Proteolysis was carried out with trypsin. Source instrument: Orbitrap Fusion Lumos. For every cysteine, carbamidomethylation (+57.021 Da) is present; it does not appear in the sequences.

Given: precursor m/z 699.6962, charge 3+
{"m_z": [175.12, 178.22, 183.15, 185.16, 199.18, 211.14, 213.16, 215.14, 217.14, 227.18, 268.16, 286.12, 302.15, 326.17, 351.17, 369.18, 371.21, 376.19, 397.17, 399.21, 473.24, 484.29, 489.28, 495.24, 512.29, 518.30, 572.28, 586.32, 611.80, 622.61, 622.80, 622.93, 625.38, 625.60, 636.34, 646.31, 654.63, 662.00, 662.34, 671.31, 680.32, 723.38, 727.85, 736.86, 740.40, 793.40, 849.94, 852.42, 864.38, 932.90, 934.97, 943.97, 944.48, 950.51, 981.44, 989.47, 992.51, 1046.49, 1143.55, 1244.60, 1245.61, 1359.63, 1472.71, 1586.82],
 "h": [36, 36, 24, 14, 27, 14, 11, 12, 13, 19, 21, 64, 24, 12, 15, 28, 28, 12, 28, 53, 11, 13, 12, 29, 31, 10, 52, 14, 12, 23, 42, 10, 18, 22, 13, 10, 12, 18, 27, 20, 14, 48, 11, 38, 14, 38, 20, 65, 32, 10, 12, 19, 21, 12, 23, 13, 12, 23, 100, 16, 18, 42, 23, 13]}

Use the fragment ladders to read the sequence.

In neutral form, the 3+ precursor at m/z 699.6962 has a mass of 2096.067 Da.

The y series goes from the C-terminus, and its starting value is water plus a proton (19.018):
y1 175.12: +156.10 = R
y ion 489.28: +314.16 = tentatively K + W, order unknown
y ion 636.34: +147.06 = F
y ion 723.38: +87.04 = S
y ion 852.42: +129.04 = E
y ion 989.47: +137.05 = H
y ion 1046.49: +57.02 = G
y ion 1143.55: +97.06 = P
y ion 1244.60: +101.05 = T
y ion 1359.63: +115.03 = D
y ion 1472.71: +113.08 = L/I
Delta (MH+ - last y): 624.36 = a stretch of undetermined residues

Here is the b series, read from the N-terminus and starting from a proton (1.007):
b2 211.14: +210.13 = tentatively L/I + P, order unknown
b3 268.16: +57.02 = G
b4 399.21: +131.05 = M
b5 512.29: +113.08 = L/I
b6 625.38: +113.09 = L/I

These steps get as far as {210.13}GMLLLDTPGHESF{314.16}R, leaving the gaps open. L stands for leucine or isoleucine, which have the same mass.

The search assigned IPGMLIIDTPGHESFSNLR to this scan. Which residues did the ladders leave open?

Gap 210.13 -> IP (210.137)
Gap 314.16 -> SNL (314.159)
Its calculated mass is 2096.072 Da, and the precursor gives 2096.067.

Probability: 99%
Fragment matches: y1 (175.12), a2 (183.15), int LI-CO (199.18), b2 (211.14), int LI (227.18), b3 (268.16), int PGM (286.12), int GML (302.15), a4 (371.21), b4 (399.21), a5 (484.29), y4 (489.28), y8++ (495.24), b5 (512.29), y10++ (572.28), y11++ (622.80), b6 (625.38), y5 (636.34), y18+++ (662.00), y18+++ isotope (662.34), y12-H2O++ (671.31), y12++ (680.32), y6 (723.38), y13-H2O++ (727.85), y13++ (736.86), y14++ (793.40), y15++ (849.94), y7 (852.42), y17-H2O++ (934.97), y17++ (943.97), y8 (989.47), y18++ (992.51), y9 (1046.49), y10 (1143.55), y11 (1244.60), y11 isotope (1245.61), y12 (1359.63), y13 (1472.71)